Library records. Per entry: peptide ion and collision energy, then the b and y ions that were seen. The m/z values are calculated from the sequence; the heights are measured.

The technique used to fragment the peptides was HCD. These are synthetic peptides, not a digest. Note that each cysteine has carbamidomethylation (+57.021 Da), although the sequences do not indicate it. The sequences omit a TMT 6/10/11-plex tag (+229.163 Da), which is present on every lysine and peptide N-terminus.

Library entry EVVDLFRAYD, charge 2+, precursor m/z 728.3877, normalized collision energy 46
297.108 4 y2
359.213 37 b1
458.281 27 b2
524.246 2 y4
544.819 3 b7^2+
557.350 12 b3
672.377 100 b4
784.399 20 y6
785.461 19 b5
932.529 6 b6
1097.563 3 y9

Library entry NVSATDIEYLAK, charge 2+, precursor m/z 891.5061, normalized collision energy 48
344.213 100 b1
376.276 25 y1
443.282 30 b2
447.313 19 y2
530.314 26 b3
560.397 7 y3
601.351 11 b4
702.398 4 b5
723.460 4 y4
817.425 35 b6
852.503 1 y5
930.509 5 b7
965.587 1 y6
1059.552 5 b8

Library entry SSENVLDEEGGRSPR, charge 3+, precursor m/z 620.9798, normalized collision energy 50
175.119 34 y1
272.172 22 y2
315.178 9 y6^2+
317.202 19 b1
359.204 19 y3
379.699 4 y7^2+
404.234 32 b2
444.220 6 y8^2+
533.277 79 b3
647.320 100 b4
729.353 2 y13^2+
746.388 9 b5
887.433 2 y8
974.499 4 b7
1002.460 1 y9

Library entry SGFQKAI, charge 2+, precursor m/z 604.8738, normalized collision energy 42
317.202 65 b1
374.224 59 b2
503.808 69 b5^2+
521.292 91 b3
539.326 42 b6^2+
560.397 79 y3
649.351 100 b4
688.456 44 y4
835.524 13 y5
892.545 64 y6

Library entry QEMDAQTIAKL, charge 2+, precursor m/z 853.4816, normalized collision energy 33
358.229 49 b1
487.271 44 b2
489.360 41 y2
560.397 56 y3
618.312 18 b3
673.481 22 y4
733.339 100 b4
787.934 91 b10^2+
804.376 25 b5
902.587 18 y6
932.435 22 b6
973.624 63 y7
1033.482 25 b7
1088.651 18 y8
1146.566 23 b8
1217.603 21 b9
1219.692 15 y9
1348.734 18 y10

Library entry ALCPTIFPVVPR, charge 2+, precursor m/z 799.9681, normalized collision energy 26
272.172 30 y2
301.207 50 b1
414.291 60 b2
567.361 20 y5
574.322 90 b3
714.430 20 y6
772.422 10 b5
885.507 30 b6
1025.614 100 y9
1032.575 40 b7
1185.645 60 y10
1298.729 40 y11
1327.765 20 b10